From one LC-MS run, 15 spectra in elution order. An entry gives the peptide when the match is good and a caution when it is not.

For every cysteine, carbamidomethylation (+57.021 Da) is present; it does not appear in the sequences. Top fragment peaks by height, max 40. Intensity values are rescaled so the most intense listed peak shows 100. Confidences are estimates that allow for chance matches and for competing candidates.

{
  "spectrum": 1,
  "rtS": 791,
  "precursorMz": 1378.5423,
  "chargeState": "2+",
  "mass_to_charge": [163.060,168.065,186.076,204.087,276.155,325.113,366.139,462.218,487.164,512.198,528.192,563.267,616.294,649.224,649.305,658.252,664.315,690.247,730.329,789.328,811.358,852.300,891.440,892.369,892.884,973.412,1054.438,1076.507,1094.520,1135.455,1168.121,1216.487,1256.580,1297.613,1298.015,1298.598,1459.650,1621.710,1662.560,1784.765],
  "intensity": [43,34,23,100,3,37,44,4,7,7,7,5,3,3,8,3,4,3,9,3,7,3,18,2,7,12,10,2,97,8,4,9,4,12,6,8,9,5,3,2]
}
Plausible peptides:
1. INTTADEK plus an N-glycan near 1865 Da; its composition is open: probable
Identified fragments:
| m/z | ion |
|---|---|
| 168.07 | HexNAc-2H2O |
| 186.08 | HexNAc-H2O |
| 204.09 | HexNAc |
| 276.16 | y2 |
| 366.14 | HexHexNAc |
| 462.22 | y4 |
| 528.19 | Hex2HexNAc |
| 563.27 | y5 |
| 616.29 | b6 |
| 649.31 | Y2++ |
| 664.32 | y6 |
| 730.33 | Y3++ |
| 811.36 | Y4++ |
| 891.44 | Y0 |
| 1094.52 | Y1 |
| 1459.65 | Y3 |
| 1621.71 | Y4 |

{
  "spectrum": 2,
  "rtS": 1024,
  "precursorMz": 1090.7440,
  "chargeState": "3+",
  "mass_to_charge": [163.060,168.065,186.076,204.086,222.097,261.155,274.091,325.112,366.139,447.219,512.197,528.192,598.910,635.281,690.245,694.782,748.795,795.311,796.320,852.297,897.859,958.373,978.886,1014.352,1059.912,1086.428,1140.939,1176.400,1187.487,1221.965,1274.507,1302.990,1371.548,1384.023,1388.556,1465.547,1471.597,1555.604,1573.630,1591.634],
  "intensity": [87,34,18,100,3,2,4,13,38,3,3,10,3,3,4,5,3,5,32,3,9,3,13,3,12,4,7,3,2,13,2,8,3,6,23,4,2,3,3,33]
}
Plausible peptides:
1. NSTGAYCGMGENK, glycosylated (about 1882 Da of glycan, composition uncertain): probable
Identified fragments:
| m/z | ion |
|---|---|
| 168.07 | HexNAc-2H2O |
| 186.08 | HexNAc-H2O |
| 204.09 | HexNAc |
| 261.16 | y2 |
| 274.09 | NeuAc-H2O |
| 366.14 | HexHexNAc |
| 447.22 | y4 |
| 512.20 | HexHexNAcFuc |
| 528.19 | Hex2HexNAc |
| 598.91 | Y2+++ |
| 635.28 | y6 |
| 694.78 | Y0++ |
| 795.31 | y7 |
| 796.32 | Y1++ |
| 897.86 | Y2++ |
| 958.37 | y8 |
| 978.89 | Y3++ |
| 1059.91 | Y4++ |
| 1086.43 | y10 |
| 1140.94 | Y5++ |
| 1187.49 | y11 |
| 1274.51 | y12 |
| 1388.56 | Y0 |
| 1591.63 | Y1 |

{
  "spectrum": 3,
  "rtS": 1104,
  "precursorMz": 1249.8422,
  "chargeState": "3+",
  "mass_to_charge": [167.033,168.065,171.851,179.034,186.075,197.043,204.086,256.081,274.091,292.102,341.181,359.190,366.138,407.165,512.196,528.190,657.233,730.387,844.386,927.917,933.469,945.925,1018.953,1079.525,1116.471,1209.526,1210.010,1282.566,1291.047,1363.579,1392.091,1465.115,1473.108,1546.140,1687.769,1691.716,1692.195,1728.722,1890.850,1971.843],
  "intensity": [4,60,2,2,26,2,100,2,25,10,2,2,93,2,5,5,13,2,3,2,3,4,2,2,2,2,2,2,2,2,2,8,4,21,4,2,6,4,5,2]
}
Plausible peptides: no peptide assigned

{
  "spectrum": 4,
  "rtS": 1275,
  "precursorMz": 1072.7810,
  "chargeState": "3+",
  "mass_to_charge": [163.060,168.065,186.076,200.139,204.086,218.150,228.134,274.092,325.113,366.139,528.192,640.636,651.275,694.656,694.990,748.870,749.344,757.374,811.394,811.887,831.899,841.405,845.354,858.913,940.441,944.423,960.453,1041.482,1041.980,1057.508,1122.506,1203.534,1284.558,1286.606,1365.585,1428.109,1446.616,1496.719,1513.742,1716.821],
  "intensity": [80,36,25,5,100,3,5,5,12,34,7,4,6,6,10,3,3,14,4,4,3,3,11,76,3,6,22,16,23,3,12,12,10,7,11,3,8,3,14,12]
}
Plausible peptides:
1. NITQIVGHSGCEAK with an N-glycan of about 1703 Da, composition not settled: probable
Identified fragments:
| m/z | ion |
|---|---|
| 168.07 | HexNAc-2H2O |
| 186.08 | HexNAc-H2O |
| 200.14 | a2 |
| 204.09 | HexNAc |
| 218.15 | y2 |
| 228.13 | b2 |
| 366.14 | HexHexNAc |
| 528.19 | Hex2HexNAc |
| 640.64 | Y2+++ |
| 651.28 | y6 |
| 694.66 | Y3+++ |
| 694.99 | Y3+++ isotope |
| 757.37 | Y0++ |
| 845.35 | y8 |
| 858.91 | Y1++ |
| 944.42 | y9 |
| 960.45 | Y2++ |
| 1041.48 | Y3++ |
| 1041.98 | Y3++ isotope |
| 1057.51 | y10 |
| 1122.51 | Y4++ |
| 1203.53 | Y5++ |
| 1286.61 | y12 |
| 1513.74 | Y0 |
| 1716.82 | Y1 |

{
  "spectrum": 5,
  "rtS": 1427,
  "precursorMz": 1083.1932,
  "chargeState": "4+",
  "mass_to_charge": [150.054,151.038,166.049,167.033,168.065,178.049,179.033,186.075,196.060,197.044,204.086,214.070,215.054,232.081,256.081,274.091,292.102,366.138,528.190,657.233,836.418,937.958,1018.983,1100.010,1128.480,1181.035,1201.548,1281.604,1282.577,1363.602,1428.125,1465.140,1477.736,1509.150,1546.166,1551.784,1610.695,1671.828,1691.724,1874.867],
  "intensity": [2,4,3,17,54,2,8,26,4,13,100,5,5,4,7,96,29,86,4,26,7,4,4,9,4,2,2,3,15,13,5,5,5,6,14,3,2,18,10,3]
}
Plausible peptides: no reliable match

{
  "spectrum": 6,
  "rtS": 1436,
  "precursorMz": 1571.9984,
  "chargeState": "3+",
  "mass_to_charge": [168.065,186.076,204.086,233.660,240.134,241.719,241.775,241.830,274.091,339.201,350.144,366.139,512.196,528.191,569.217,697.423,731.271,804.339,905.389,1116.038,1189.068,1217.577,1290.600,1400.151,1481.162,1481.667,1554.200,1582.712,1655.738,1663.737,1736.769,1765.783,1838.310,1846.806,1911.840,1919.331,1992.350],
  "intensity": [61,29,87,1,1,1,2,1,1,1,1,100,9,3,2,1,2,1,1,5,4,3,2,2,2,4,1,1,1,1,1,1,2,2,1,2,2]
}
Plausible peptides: no confident match

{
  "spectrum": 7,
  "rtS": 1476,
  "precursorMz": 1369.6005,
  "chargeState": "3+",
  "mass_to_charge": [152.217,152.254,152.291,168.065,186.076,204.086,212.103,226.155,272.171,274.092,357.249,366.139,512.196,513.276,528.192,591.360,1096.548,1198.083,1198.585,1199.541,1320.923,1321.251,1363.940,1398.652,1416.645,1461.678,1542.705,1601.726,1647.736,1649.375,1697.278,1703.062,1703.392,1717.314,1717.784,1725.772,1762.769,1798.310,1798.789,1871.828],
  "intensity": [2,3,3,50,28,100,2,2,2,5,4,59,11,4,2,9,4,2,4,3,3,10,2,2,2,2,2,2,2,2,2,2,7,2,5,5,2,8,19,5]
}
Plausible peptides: no peptide assigned

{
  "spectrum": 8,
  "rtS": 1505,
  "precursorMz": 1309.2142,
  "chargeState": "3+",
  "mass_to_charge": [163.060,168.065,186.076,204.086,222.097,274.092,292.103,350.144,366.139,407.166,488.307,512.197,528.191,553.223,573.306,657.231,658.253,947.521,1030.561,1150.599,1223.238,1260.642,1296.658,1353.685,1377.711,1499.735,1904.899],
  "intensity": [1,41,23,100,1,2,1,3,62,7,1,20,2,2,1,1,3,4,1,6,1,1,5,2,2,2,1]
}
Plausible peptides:
1. NMTLLVEK carrying about 2977 Da of N-glycan of unsettled composition, taking the precursor as the M+1 isotope peak: probable
Identified fragments:
| m/z | ion |
|---|---|
| 168.07 | HexNAc-2H2O |
| 186.08 | HexNAc-H2O |
| 204.09 | HexNAc |
| 274.09 | NeuAc-H2O |
| 292.10 | NeuAc |
| 366.14 | HexHexNAc |
| 488.31 | y4 |
| 512.20 | HexHexNAcFuc |
| 528.19 | Hex2HexNAc |
| 573.31 | b5 |
| 657.23 | HexHexNAcNeuAc |
| 947.52 | Y0 |
| 1150.60 | Y1 |
| 1296.66 | Y1+Fuc |
| 1353.69 | Y2 |
| 1499.74 | Y2+Fuc |

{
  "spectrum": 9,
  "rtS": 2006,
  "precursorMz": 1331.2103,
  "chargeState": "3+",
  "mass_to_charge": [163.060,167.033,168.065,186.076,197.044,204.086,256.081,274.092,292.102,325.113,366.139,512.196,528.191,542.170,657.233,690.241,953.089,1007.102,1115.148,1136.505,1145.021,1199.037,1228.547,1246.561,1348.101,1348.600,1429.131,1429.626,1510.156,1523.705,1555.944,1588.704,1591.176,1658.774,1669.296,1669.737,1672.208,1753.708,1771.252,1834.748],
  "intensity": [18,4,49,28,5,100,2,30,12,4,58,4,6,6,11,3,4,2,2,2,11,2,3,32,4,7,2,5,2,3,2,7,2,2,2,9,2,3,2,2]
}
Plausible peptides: no reliable match

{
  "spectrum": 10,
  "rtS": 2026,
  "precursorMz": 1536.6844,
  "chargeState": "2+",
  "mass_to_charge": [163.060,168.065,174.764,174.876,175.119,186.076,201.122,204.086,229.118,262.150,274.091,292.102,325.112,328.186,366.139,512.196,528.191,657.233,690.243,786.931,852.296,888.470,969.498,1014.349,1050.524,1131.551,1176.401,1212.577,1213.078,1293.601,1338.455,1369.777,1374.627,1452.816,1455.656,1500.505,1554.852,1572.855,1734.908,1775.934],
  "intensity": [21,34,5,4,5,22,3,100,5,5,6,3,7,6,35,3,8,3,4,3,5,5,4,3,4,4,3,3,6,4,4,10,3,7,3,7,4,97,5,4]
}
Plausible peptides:
1. DLVVQQLVNVSR plus an N-glycan near 1703 Da; its composition is open: probable
Identified fragments:
| m/z | ion |
|---|---|
| 168.07 | HexNAc-2H2O |
| 175.12 | y1 |
| 186.08 | HexNAc-H2O |
| 201.12 | a2 |
| 204.09 | HexNAc |
| 229.12 | b2 |
| 262.15 | y2 |
| 328.19 | b3 |
| 366.14 | HexHexNAc |
| 528.19 | Hex2HexNAc |
| 786.93 | Y1++ |
| 888.47 | Y2++ |
| 969.50 | Y3++ |
| 1050.52 | Y4++ |
| 1131.55 | Y5++ |
| 1369.78 | Y0 |
| 1572.86 | Y1 |
| 1775.93 | Y2 |

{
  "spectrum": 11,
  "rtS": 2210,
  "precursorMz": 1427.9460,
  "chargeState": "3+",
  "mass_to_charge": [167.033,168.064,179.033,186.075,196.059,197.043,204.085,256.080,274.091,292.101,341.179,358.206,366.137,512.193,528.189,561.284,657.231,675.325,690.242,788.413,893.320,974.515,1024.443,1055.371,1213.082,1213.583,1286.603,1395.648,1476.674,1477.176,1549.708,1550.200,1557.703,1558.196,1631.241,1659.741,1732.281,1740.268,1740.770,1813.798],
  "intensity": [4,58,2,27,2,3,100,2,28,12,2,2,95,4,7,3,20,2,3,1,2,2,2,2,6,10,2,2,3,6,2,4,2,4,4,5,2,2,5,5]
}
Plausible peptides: none found

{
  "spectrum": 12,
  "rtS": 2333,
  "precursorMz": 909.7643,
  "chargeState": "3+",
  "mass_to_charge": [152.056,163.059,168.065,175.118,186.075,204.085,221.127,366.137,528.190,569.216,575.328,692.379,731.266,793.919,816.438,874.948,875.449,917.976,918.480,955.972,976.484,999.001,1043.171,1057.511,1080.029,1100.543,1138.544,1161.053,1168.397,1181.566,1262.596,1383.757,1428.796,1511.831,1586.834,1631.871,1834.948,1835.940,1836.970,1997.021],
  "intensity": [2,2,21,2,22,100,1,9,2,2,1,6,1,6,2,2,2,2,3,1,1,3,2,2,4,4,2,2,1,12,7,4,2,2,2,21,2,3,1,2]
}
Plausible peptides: unidentified

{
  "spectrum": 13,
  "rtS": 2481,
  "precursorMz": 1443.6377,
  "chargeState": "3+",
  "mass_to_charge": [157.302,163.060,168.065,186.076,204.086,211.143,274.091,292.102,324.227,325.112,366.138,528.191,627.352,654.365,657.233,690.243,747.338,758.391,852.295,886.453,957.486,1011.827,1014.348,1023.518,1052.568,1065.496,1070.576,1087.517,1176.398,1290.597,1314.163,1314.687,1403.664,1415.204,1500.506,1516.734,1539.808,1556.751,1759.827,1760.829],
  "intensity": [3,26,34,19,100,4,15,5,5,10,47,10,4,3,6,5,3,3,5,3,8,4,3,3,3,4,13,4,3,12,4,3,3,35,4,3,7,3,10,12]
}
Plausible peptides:
1. MATPLLMQALPMGALPQGPM[Oxidation]QNATK with an N-glycan of about 1703 Da, composition not settled: probable
Identified fragments:
| m/z | ion |
|---|---|
| 168.07 | HexNAc-2H2O |
| 186.08 | HexNAc-H2O |
| 204.09 | HexNAc |
| 211.14 | internal-PL |
| 324.23 | internal-PLL |
| 366.14 | HexHexNAc |
| 528.19 | Hex2HexNAc |
| 627.35 | b6 |
| 654.37 | internal-PLLMQA |
| 758.39 | b7 |
| 886.45 | b8 |
| 957.49 | b9 |
| 1023.52 | y10-CH4SO |
| 1052.57 | b10-H2O |
| 1070.58 | b10 |
| 1087.52 | y10 |
| 1415.20 | Y1++ |
| 1516.73 | Y2++ |
| 1539.81 | b15 |
| 1556.75 | y15 |
| 1759.83 | Y5++ |

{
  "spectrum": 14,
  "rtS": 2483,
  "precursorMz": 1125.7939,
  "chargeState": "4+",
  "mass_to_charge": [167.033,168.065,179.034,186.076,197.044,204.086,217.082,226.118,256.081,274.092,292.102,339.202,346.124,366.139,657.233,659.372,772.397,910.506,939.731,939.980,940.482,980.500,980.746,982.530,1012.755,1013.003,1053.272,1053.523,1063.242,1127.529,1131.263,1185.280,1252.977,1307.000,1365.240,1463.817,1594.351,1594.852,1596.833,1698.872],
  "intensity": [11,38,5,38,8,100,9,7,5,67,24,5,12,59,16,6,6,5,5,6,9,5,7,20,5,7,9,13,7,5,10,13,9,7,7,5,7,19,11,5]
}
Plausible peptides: unidentified

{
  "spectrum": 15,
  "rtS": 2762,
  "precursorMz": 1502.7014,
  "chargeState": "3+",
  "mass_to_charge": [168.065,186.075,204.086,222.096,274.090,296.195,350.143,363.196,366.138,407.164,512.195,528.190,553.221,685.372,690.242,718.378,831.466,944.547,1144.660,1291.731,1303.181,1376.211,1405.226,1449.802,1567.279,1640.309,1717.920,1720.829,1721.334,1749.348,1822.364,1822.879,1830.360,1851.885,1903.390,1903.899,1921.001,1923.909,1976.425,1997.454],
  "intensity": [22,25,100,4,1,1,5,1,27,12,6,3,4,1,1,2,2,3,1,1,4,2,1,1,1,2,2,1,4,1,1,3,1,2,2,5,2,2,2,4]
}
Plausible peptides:
1. LSLLEEPGNGTFTVILNQLTSR carrying about 2102 Da of N-glycan of unsettled composition, taking the precursor as the M+2 isotope peak: probable
Identified fragments:
| m/z | ion |
|---|---|
| 168.07 | HexNAc-2H2O |
| 186.08 | HexNAc-H2O |
| 204.09 | HexNAc |
| 296.20 | b3-H2O |
| 363.20 | y3 |
| 366.14 | HexHexNAc |
| 512.20 | HexHexNAcFuc |
| 528.19 | Hex2HexNAc |
| 685.37 | b6 |
| 718.38 | y6 |
| 831.47 | y7 |
| 944.55 | y8 |
| 1144.66 | y10 |
| 1291.73 | y11 |
| 1303.18 | Y1++ |
| 1376.21 | Y1+Fuc++ |
| 1449.80 | y13 |
| 1717.92 | y16 |

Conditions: Tissue samples come in paired C and N pieces from nine donors (G2–G10), possibly cancer and adjacent normal tissue. Plasma and RB samples were processed in triplicate with additional pretreatment variants (SMSC, RPR). The digestion used trypsin. The method of fragmentation was HCD.